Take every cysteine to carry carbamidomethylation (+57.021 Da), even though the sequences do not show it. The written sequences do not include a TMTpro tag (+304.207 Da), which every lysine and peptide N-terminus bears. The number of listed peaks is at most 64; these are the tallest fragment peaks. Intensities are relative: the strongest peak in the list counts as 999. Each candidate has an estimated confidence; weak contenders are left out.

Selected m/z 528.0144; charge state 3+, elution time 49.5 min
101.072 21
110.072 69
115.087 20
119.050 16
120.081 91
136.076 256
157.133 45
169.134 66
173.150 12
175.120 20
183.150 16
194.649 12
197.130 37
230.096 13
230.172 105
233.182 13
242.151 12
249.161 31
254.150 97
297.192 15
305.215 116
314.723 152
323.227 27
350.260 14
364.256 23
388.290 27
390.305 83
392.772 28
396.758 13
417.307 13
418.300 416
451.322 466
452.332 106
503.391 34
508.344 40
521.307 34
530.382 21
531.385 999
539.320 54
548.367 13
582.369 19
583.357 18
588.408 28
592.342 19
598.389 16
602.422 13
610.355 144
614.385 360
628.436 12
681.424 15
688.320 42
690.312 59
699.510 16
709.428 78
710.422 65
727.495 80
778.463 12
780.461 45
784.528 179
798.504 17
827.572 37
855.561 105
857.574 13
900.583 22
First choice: LLPVGALYK (near certain, 99%)
Modified residues: only the fixed ones
Chemical formula: C64[13C]14H130N12[15N]4O17
Calculated monoisotopic mass: 1581.0151 Da
Precursor error: +4.0 ppm
Share of listed intensity explained: 65%
Precursor neutral mass: 1581.021 Da
Fragment ions: imm. Y at 136.076, int PV-CO at 169.134, int PV at 197.130, int GAL at 242.151, int PVG at 254.150, intact tag at 305.215, a1 at 390.305, b1 at 418.300, y1 at 451.322, a2 at 503.391, b2 at 531.385, y2 at 614.385, b3 at 628.436, b5 at 784.528, y4 at 798.504, a6 at 827.572, b6 at 855.561

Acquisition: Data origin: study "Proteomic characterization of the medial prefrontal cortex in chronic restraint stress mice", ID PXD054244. organism=Mus musculus. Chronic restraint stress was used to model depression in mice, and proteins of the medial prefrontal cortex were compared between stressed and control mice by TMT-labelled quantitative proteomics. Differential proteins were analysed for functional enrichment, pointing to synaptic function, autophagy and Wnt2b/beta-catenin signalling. Experimental condition: material: medial prefrontal cortex. Proteins were proteolysed with trypsin. Acquisition instrument: Orbitrap Fusion Lumos.